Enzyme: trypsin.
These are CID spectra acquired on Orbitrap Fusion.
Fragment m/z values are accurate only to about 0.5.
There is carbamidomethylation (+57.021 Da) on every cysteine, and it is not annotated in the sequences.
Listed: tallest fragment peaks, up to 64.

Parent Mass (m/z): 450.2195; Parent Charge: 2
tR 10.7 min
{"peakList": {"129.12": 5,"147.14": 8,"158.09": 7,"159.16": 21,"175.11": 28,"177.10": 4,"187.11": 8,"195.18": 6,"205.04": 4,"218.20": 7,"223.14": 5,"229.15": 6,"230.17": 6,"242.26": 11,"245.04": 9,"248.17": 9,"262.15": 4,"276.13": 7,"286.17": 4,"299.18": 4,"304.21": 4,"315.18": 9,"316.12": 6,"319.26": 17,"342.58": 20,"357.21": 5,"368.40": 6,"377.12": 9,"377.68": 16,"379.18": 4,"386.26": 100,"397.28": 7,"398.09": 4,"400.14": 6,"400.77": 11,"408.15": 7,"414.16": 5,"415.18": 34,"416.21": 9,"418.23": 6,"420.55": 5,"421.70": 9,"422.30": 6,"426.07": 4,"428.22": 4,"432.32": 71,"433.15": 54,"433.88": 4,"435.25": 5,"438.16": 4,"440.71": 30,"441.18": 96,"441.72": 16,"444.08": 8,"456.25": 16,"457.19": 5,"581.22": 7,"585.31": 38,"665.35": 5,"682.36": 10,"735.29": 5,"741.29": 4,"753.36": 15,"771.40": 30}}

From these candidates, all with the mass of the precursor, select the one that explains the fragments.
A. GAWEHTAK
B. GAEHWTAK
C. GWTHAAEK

GAWEHTAK, option A. Matching b and y ions: 15 for A, 11 for B and 6 for C.

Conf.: high
Assigned peaks: y1 147.14 | imm W 159.16 | y2 218.20 | b3 315.18 | y3 319.26 | y6++ 386.26 | y7++ 421.70 | parent-H2O++ 441.18 | b4 444.08 | y4 456.25 | y4 13C 457.19 | b5 581.22 | y5 585.31 | b6 682.36 | b7-H2O 735.29 | b7 753.36 | y6 771.40